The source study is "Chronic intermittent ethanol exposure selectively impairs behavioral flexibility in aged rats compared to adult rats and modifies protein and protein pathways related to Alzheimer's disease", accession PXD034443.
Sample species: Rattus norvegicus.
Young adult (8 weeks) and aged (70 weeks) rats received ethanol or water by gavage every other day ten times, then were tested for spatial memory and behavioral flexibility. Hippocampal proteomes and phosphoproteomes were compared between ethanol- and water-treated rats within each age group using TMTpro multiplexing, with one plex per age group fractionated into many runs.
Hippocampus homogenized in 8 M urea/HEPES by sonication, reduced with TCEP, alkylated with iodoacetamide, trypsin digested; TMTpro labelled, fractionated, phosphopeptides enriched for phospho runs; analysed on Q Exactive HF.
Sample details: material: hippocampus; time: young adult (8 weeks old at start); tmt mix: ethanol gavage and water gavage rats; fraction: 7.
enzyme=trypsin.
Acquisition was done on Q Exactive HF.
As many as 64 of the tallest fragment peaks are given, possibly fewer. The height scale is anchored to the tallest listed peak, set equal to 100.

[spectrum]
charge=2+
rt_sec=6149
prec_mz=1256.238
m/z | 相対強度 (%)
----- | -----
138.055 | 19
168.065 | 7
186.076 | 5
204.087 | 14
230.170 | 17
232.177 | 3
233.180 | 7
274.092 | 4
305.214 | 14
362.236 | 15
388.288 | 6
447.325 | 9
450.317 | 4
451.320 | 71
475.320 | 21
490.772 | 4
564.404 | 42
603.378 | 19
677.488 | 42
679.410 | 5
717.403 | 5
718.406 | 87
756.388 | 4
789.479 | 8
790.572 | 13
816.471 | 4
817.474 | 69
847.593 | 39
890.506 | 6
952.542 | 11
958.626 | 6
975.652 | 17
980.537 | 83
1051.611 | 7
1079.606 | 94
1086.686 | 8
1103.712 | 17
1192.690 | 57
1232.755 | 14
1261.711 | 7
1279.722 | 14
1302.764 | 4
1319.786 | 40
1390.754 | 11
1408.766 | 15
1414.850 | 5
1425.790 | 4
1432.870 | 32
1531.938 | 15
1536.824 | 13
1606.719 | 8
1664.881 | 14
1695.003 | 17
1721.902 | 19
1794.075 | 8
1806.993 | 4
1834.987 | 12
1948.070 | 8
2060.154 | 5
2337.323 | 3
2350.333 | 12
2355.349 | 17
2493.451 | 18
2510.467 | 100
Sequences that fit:
* (tmtpro)-GIQDVYVLSEQQGLLLK(tmtpro) (almost certain, 99%)
PTMs: a TMTpro tag on the N-terminus and a TMTpro tag on K17 | Formula: C102[13C]14H193N23[15N]4O33 | Explained intensity: 78% | Bond coverage: 16 of 16 | From protein: Major vault protein (Mvp, Q62667) | Residues: 319-335 | Precursor neutral mass: 2510.461 Da
Explained peaks:
305.214: tag ion
362.236: b1
447.325: a2
451.320: y1
475.320: b2
564.404: y2
603.378: b3
677.488: y3
718.406: b4
789.479: a5
790.572: y4
817.474: b5
847.593: y5
952.542: a6
958.626: y6-17
975.652: y6
980.537: b6
1051.611: a7
1079.606: b7
1086.686: y7-17
1103.712: y7
1192.690: b8
1232.755: y8
1261.711: b9-18
1279.722: b9
1302.764: y9-17
1319.786: y9
1390.754: b10-18
1408.766: b10
1414.850: y10-18
1432.870: y10
1531.938: y11
1536.824: b11
1664.881: b12
1695.003: y12
1721.902: b13
1794.075: y13
1806.993: a14
1834.987: b14
1948.070: b15